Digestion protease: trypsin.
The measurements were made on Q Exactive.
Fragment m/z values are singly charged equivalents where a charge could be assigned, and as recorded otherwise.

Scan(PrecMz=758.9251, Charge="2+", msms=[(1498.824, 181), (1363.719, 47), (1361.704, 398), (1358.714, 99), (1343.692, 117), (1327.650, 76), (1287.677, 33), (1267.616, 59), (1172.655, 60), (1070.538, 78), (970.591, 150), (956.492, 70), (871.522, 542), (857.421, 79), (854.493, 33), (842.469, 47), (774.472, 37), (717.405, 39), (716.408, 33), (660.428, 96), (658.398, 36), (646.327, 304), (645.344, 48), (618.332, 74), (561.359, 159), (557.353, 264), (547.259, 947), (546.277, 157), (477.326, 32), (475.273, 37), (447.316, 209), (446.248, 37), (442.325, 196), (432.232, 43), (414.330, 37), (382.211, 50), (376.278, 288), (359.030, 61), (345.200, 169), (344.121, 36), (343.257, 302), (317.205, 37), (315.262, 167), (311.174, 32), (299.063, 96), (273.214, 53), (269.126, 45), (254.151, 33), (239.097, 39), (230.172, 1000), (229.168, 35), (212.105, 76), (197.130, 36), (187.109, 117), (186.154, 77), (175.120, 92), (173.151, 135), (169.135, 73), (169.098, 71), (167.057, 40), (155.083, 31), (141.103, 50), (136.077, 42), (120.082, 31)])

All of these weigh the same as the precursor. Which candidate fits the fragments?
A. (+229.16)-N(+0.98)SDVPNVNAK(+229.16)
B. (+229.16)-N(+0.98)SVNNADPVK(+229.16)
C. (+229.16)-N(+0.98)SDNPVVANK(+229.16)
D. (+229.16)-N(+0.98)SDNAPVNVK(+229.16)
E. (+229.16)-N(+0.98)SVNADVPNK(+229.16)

(+229.16)-N(+0.98)SDVPNVNAK(+229.16), choice A. b and y ions with a match: 15 for A, 5 for B, 10 for C, 6 for D and 5 for E.

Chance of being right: 99%
Ions assigned: 230.172 (tag ion), 547.259 (b3), 871.522 (y6), 646.327 (b4), 376.278 (y1), 447.316 (y2), 345.200 (b1), 561.359 (y3), 970.591 (y7), 660.428 (y4), 857.421 (b6), 1070.538 (b8), 212.105 (int PN), 618.332 (a4), 169.135 (int VP-28), 956.492 (b7), 1172.655 (y9), 432.232 (b2), 317.205 (a1), 774.472 (y5), 197.130 (int VP), 854.493 (y6-17), 311.174 (int VPN)